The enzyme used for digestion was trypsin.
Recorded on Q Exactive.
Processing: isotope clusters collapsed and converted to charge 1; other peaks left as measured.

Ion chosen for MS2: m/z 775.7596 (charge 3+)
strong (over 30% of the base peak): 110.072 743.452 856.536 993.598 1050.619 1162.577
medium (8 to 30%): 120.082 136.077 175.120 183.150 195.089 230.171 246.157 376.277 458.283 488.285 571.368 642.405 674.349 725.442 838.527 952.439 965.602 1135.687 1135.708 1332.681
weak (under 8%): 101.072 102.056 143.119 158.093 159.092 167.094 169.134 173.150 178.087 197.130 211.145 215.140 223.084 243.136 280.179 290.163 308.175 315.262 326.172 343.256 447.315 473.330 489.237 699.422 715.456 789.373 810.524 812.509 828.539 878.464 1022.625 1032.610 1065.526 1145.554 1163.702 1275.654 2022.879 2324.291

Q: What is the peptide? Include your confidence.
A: (tmt)-LDIATLHGIPLYDADLEAR, 99%

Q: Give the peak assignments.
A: immonium E = 102.056, immonium H = 110.072, immonium Y = 136.077, y1-NH3 = 158.093, internal HG-CO = 167.094, y1 = 175.120, internal IP-CO = 183.150, internal HG = 195.089, internal TL-H2O = 197.130, internal IP = 211.145, internal TL = 215.140, cleaved tag = 230.171, internal LE = 243.136, y2 = 246.157, internal LHG = 308.175, a1 = 315.262, b1 = 343.256, b2 = 458.283, y4 = 488.285, internal PLYD = 489.237, b3 = 571.368, b4 = 642.405, y6 = 674.349, a5 = 715.456, b5-H2O = 725.442, b5 = 743.452, y7 = 789.373, a6 = 828.539, b6-H2O = 838.527, b6 = 856.536, y8 = 952.439, a7 = 965.602, b7 = 993.598, a8 = 1022.625, b8-H2O = 1032.610, b8 = 1050.619, y9 = 1065.526, a9 = 1135.708, y10-NH3 = 1145.554, y10 = 1162.577, b9 = 1163.702, y11 = 1275.654, y12 = 1332.681

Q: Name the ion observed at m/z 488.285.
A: The ion observed at m/z 488.285 is y4. It represents the last 4 residues (LEAR), charge 1+.

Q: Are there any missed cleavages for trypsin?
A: There are none.

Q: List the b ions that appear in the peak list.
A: b1, b2, b3, b4, b5, b6, b7, b8 and b9.